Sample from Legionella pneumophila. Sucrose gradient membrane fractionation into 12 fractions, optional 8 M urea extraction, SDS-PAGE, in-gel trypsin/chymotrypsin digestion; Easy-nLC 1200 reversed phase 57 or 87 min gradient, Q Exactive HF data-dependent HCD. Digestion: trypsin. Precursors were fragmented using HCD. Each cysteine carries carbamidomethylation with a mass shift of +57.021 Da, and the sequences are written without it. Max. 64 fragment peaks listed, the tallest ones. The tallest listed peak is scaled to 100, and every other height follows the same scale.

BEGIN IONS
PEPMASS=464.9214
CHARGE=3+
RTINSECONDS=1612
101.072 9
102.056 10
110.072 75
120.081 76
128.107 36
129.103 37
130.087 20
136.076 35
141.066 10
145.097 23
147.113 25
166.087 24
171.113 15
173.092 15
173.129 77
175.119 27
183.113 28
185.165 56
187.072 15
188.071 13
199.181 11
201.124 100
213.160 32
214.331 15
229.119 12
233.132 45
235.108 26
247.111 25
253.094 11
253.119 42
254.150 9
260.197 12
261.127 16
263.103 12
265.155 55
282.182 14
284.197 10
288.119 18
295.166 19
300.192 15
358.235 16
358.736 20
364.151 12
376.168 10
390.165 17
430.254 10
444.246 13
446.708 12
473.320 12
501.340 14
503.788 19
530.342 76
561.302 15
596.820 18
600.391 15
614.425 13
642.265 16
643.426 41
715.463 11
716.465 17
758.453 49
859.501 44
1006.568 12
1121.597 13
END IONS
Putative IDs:
1. HDQFNHLIQLK, probability 90%
Monoisotopic mass: 1391.7310 Da | Intensity explained: 21% | Bonds covered: 6 of 10 | Observed mass: 1391.742 Da | Order not shown by the fragments: H1-D2, Q3-N5, I8-Q9
Peak assignments:
101.072	Imm-Q
110.072	Imm-H
120.081	Imm-F
129.103	y1-H2O
130.087	y1-NH3
147.113	y1
253.094	b2
260.197	y2
390.165	b6(2+)
446.708	b7(2+)
501.340	y4
614.425	y5
642.265	b5